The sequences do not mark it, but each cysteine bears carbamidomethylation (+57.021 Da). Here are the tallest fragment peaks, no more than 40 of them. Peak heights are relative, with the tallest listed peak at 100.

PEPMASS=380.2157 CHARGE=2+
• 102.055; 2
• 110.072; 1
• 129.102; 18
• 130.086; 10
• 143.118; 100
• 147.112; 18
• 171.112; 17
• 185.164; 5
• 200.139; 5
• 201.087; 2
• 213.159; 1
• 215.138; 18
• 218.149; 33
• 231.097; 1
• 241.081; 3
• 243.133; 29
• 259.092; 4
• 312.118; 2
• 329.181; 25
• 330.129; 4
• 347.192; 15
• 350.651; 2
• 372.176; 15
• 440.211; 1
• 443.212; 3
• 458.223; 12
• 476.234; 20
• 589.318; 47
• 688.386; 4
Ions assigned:
ion	m/z
Imm-E	102.055
y(1)-H2O	129.102
y(1)-NH3	130.086
a(2)	143.118
y(1)	147.112
b(2)	171.112
int(VL-CO)	185.164
y(2)-H2O	200.139
int(EA)	201.087
int(VL)	213.159
int(LE-CO)	215.138
y(2)	218.149
int(EE-CO)	231.097
int(EE-H2O)	241.081
int(LE)	243.133
int(EE)	259.092
int(EEA-H2O)	312.118
y(3)-H2O	329.181
int(EEA)	330.129
y(3)	347.192
int(LEE)	372.176
int(LEEA)	443.212
y(4)-H2O	458.223
y(4)	476.234
y(5)	589.318
y(6)	688.386
Rank 1: AVLEEAK - secure, 99%
Molecular formula: C33H58N8O12; Error: -0.8 ppm; Intensity explained: 99%; Bonds covered: 6 of 6; Protein match: Acetyl-CoA C-acetyltransferase (HMPREF9195_01621, A0AA87TEM2); Observed mass: 758.417 Da

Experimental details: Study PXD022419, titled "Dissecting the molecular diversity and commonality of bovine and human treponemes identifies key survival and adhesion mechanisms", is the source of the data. Experimental condition: material: cell pellet. Digested with trypsin. Which instrument? Q Exactive.